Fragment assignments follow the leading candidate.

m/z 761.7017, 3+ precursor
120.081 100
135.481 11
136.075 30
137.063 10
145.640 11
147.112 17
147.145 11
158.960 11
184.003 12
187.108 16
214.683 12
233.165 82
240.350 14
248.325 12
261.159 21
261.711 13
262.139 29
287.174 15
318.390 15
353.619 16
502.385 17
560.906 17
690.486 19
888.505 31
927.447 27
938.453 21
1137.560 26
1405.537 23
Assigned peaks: 120.08 immonium F | 136.08 immonium Y | 147.11 y1+ | 187.11 int. SV | 233.17 a2+ | 261.16 b2+ | 262.14 y2+ | 888.51 y8+
Putative IDs:
* LFADSVHEDM[Oxidation]YAAIDTLIDK, probability 0.60
* something else, probability 0.40

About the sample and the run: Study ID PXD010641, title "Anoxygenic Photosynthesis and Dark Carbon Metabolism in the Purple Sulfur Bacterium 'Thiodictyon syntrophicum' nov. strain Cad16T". The sample under study is from Candidatus Thiodictyon syntrophicum str. Cad16. Sample conditions: strain: Cad16T; genome: GCA_002813775.1; material: cells from in situ dialysis bag culture; medium: autotrophic Pfennig's medium II; setting: Lake Cadagno chemocline, in situ. Digestion of the proteins employed trypsin. MS instrument: Q Exactive | fragmentation: HCD.